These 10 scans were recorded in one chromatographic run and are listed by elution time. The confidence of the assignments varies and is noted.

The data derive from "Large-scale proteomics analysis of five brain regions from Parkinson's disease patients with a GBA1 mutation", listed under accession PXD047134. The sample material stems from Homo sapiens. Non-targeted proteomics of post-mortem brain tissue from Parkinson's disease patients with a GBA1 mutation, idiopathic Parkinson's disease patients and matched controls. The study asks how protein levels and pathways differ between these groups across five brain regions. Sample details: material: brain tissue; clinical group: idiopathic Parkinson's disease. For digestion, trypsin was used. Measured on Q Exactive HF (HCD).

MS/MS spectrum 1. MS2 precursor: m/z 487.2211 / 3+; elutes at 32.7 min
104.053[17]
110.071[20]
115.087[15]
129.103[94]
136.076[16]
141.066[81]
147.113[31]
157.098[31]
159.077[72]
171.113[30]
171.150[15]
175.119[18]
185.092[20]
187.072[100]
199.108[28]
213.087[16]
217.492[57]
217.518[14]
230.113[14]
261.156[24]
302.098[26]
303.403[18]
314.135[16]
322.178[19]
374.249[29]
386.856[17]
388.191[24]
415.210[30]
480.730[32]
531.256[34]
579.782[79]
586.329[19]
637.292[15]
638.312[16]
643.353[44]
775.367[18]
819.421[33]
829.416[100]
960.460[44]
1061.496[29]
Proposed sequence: ADDPTMGEGPDKAR, 99%
Mods: none; Chemical formula: C58H94N18O24S; Bonds covered: 9 of 13
Assigned peaks: 175.12 y1, 374.25 y3, 586.33 y5, 643.35 y6, 322.18 y6 2+, 829.42 y8, 415.21 y8 2+, 960.46 y9, 480.73 y9 2+, 1061.50 y10, 531.26 y10 2+, 579.78 y11 2+, 386.86 y11 3+, 637.29 y12 2+, 187.07 b2, 302.10 b3, 159.08 a2, 171.11 internal PT-CO, 185.09 internal DP-CO, 199.11 internal PT, 213.09 internal DP, 314.14 internal DPT, 104.05 imm M

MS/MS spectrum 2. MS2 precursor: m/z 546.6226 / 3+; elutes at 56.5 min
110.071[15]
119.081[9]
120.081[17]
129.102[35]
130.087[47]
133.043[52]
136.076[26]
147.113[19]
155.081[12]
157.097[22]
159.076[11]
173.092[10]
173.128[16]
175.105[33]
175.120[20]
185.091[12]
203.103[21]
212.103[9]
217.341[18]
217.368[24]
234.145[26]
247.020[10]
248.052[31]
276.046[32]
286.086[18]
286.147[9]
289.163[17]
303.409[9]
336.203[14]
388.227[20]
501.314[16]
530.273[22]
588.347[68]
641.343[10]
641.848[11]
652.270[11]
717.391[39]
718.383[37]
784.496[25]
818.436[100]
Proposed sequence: TTGPSSEGHPAALVVSK, 90%
Mods: none; Chemical formula: C70H116N20O25; Bonds covered: 5 of 16
Assigned peaks: 147.11 y1, 234.15 y2, 784.50 y8, 641.34 y13 2+, 718.38 y15 2+, 203.10 b2, 129.10 y1-H2O, 130.09 y1-NH3, 185.09 b2-H2O, 175.11 a2, 110.07 imm H, 641.85 y13 2+ M+1

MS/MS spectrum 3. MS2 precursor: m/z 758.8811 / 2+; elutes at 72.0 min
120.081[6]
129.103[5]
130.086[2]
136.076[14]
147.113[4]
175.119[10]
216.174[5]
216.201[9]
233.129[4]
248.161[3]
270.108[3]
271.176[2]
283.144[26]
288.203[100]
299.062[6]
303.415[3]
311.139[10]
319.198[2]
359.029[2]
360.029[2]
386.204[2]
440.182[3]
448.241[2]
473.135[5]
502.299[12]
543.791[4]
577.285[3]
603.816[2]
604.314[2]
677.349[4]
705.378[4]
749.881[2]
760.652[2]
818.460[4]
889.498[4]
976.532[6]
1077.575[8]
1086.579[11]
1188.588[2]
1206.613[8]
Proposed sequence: YFETSALKEEATK, 99%
Mods: none; Chemical formula: C68H105N15O24; Bonds covered: 12 of 12
Assigned peaks: 147.11 y1, 248.16 y2, 319.20 y3, 448.24 y4, 577.29 y5, 705.38 y6, 818.46 y7, 889.50 y8, 976.53 y9, 1077.58 y10, 1206.61 y11, 603.82 y11 2+, 677.35 y12 2+, 311.14 b2, 440.18 b3, 129.10 y1-H2O, 130.09 y1-NH3, 283.14 a2, 749.88 precursor-H2O 2+, 120.08 imm F, 136.08 imm Y, 604.31 y11 2+ M+1

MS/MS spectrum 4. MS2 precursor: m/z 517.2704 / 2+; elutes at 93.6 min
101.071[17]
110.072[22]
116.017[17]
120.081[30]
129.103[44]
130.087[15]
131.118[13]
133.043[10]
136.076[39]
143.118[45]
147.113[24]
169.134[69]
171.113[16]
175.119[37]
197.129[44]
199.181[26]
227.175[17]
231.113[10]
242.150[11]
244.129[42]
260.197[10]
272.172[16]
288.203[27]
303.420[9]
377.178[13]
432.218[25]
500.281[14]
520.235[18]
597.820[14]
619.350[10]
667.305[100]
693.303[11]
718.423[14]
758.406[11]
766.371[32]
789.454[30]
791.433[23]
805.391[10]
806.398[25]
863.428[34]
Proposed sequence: GIPVFTEDR, 99%
Mods: none; Chemical formula: C46H72N12O15; Bonds covered: 5 of 8
Assigned peaks: 175.12 y1, 520.24 y4, 667.31 y5, 766.37 y6, 863.43 y7, 432.22 y7 2+, 171.11 b2, 143.12 a2, 120.08 imm F

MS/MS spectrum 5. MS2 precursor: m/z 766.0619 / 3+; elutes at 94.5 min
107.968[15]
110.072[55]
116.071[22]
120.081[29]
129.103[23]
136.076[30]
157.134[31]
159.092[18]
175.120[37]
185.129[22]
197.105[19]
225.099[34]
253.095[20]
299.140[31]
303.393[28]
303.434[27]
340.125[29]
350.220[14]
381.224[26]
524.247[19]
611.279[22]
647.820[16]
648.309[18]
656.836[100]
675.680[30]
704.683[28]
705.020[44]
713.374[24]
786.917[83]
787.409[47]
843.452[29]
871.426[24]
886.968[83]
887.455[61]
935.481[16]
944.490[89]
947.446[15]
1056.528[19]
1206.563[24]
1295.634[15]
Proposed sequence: ALSHDSIFIPESGQDATRPVR, 90%
Mods: none; Chemical formula: C99H158N30O33; Bonds covered: 10 of 20
Assigned peaks: 175.12 y1, 350.22 y6 2+, 656.84 y12 2+, 713.37 y13 2+, 786.92 y14 2+, 843.45 y15 2+, 886.97 y16 2+, 944.49 y17 2+, 675.68 y18 3+, 1056.53 y19 2+, 185.13 b2, 524.25 b5, 611.28 b6, 871.43 b8, 1295.63 y12-NH3, 647.82 y12-H2O 2+, 935.48 y17-H2O 2+, 157.13 a2, 197.11 internal SH-CO, 225.10 internal SH, 253.10 internal HD, 340.13 internal SHD, 110.07 imm H, 120.08 imm F

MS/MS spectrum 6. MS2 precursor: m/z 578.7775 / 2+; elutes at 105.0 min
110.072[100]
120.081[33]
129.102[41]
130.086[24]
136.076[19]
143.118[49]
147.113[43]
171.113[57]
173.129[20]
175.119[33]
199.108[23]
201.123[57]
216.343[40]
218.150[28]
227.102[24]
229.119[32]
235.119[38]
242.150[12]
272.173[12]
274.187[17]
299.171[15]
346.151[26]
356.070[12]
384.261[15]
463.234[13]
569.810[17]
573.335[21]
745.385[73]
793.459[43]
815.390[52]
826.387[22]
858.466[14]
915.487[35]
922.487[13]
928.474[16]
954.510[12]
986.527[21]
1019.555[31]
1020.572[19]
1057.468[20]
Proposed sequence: KEELEEDHK, 60%
Assigned peaks: 147.11 y1, 129.10 y1-H2O, 130.09 y1-NH3, 110.07 imm H

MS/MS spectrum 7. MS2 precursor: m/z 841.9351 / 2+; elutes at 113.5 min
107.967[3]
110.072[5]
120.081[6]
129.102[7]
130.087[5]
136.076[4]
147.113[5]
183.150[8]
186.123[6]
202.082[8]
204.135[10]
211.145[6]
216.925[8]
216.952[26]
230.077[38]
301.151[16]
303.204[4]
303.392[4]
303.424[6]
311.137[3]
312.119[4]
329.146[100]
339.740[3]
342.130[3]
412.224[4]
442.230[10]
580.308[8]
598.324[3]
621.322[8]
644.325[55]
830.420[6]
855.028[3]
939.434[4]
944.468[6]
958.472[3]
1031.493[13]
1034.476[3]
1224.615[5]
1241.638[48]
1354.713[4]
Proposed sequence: NDVLPLSNSVPEDVGK, 99%
Mods: none; Chemical formula: C72H119N19O27; Bonds covered: 10 of 15
Assigned peaks: 147.11 y1, 204.14 y2, 303.20 y3, 644.33 y6, 830.42 y8, 944.47 y9, 1031.49 y10, 1241.64 y12, 621.32 y12 2+, 1354.71 y13, 230.08 b2, 329.15 b3, 442.23 b4, 129.10 y1-H2O, 130.09 y1-NH3, 186.12 y2-H2O, 1224.62 y12-NH3, 311.14 b3-H2O, 312.12 b3-NH3, 202.08 a2, 301.15 a3, 183.15 internal LP-CO, 211.15 internal LP, 342.13 internal PED, 598.32 internal PLSNSV

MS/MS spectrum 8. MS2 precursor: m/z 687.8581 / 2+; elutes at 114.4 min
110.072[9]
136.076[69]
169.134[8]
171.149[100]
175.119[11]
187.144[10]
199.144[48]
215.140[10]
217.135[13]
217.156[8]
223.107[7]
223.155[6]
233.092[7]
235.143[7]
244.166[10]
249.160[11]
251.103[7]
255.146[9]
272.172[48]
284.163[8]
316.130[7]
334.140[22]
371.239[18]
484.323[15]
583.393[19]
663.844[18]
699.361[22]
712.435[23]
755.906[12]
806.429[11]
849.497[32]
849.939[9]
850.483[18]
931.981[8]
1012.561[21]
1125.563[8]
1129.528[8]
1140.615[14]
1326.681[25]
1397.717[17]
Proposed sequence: YLELMIVNDHK, 60%
Assigned peaks: 249.16 a2, 110.07 imm H, 136.08 imm Y
Likely also present: VVYSTLAGEQYHEVLVPR/3 at m/z 687.37, with 175.12 y1, 199.14 b2, 272.17 y2, 371.24 y3, 484.32 y4, 583.39 y5, 712.44 y6, 849.50 y7, 1012.56 y8, 1140.62 y9, 1326.68 y11, 1397.72 y12

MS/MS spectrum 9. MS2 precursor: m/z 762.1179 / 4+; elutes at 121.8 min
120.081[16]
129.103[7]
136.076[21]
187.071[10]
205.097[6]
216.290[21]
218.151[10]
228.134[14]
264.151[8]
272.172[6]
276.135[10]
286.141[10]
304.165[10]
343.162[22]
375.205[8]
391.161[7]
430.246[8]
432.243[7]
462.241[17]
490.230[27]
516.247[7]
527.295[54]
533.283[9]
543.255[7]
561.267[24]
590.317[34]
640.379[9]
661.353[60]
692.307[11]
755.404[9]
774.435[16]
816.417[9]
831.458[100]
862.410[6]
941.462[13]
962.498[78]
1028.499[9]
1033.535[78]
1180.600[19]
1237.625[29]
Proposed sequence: VQAENDFGKGPEPESVIGYSGEDLPSAPR, 90%
Mods: none; Chemical formula: C132H201N35O48; Bonds covered: 8 of 28
Assigned peaks: 272.17 y2, 430.25 y4, 527.30 y5, 264.15 y5 2+, 640.38 y6, 755.40 y7, 941.46 y9, 1028.50 y10, 228.13 b2, 120.08 imm F, 136.08 imm Y

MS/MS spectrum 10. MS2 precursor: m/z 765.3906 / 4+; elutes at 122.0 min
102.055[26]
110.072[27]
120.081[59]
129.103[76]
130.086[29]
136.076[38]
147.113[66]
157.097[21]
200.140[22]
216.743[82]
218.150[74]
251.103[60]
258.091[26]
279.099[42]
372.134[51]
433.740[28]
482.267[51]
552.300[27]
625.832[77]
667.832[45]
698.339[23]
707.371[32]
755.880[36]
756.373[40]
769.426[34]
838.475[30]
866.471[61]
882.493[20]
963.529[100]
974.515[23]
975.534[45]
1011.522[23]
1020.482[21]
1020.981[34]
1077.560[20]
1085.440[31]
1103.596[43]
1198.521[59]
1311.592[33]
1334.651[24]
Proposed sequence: ETVKPVEVEEGESVVLPC[Carbamidomethyl]NPPPSAEPLR, 90%
Mods: carbamidomethylation on C18; Chemical formula: C133H216N34O46S; Bonds covered: 7 of 27
Assigned peaks: 769.43 y7, 866.47 y8, 433.74 y8 2+, 963.53 y9, 482.27 y9 2+, 1077.56 y10, 1334.65 y12, 667.83 y12 2+, 882.49 b8, 1011.52 b9, 698.34 b13-H2O 2+, 102.06 a1, 372.13 internal PC[Carbamidomethyl]N